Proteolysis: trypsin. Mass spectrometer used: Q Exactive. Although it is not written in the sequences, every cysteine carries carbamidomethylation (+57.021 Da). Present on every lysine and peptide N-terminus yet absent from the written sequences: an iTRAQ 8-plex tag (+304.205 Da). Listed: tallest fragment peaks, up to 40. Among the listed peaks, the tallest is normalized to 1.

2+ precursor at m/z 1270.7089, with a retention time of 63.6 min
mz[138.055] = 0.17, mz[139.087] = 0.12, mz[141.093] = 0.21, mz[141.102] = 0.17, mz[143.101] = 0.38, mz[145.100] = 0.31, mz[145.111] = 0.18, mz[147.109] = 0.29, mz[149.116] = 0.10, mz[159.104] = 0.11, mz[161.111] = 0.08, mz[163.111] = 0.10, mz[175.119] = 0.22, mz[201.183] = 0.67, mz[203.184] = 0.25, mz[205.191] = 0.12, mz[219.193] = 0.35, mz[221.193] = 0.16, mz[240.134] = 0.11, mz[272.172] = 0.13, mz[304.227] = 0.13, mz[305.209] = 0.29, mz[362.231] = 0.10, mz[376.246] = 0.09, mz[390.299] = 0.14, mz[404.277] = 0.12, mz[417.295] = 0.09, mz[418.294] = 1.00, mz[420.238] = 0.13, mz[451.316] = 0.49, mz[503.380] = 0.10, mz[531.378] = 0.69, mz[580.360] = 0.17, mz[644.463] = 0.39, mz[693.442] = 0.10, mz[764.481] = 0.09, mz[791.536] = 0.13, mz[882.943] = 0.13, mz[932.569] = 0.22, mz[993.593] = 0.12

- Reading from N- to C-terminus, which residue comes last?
  K, lysine.

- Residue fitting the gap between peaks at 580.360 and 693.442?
  Difference 113.082, in line with leucine or isoleucine (L/I) (residue mass 113.084).

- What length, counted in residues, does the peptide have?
  Its length is 19 residues.

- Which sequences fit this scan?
  LLLFSDGNSQGATPAAIEK
Estimated confidence: near certain, 99%

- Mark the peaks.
  240.134 internal PAA, 305.209 whole tag, 390.299 a1, 418.294 b1, 451.316 y1, 503.380 a2, 531.378 b2, 580.360 y2, 644.463 b3, 693.442 y3, 764.481 y4, 791.536 b4, 932.569 y6, 993.593 b6

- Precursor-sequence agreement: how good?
  From the calculated m/z, 1270.7126, an error of -2.9 ppm follows.

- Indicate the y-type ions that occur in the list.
  y1, y2, y3, y4 and y6.

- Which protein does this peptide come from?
  Collagen alpha-1(VI) chain (COL6A1, P12109), residues 939 to 957.

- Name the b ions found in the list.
  b1, b2, b3, b4 and b6.